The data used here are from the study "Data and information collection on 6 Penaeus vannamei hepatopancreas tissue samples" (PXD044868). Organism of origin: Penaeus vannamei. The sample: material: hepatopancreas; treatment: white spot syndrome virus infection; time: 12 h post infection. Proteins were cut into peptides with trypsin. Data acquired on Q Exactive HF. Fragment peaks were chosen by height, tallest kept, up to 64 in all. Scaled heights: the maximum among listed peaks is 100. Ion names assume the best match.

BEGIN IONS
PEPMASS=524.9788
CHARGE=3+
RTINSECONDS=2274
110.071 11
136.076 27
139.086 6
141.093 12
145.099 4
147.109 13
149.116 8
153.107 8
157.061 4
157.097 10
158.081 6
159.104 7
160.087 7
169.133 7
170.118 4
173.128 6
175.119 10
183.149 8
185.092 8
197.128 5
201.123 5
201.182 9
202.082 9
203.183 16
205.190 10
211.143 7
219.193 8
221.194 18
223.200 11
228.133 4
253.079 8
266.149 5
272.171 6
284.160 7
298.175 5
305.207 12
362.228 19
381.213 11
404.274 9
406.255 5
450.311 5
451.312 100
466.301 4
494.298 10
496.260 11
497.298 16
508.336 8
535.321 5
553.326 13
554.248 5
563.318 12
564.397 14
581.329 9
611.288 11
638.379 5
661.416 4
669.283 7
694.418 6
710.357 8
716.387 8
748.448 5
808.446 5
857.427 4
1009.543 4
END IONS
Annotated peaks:
a2: 183.149
b2: 211.143
SPV-H2O internal: 266.149
SPV internal: 284.160
b3: 298.175
PSPV internal: 381.213
y1: 451.312
a5: 466.301
b5: 494.298
b6-H2O: 563.318
y2: 564.397
b6: 581.329
y9++: 638.379
y3-NH3: 661.416
b7: 694.418
y4-NH3: 748.448
b8: 808.446
b10: 1009.543
Peptide matches:
1. LPSPVSLNSNIK[iTRAQ8plex]	99%
Mods: an iTRAQ 8-plex tag on K12
Formula: C63[13C]7H121N18[15N]O21
Intensity explained: 35%
Cleavages seen: 8 of 11
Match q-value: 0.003
Neutral mass: 1571.915 Da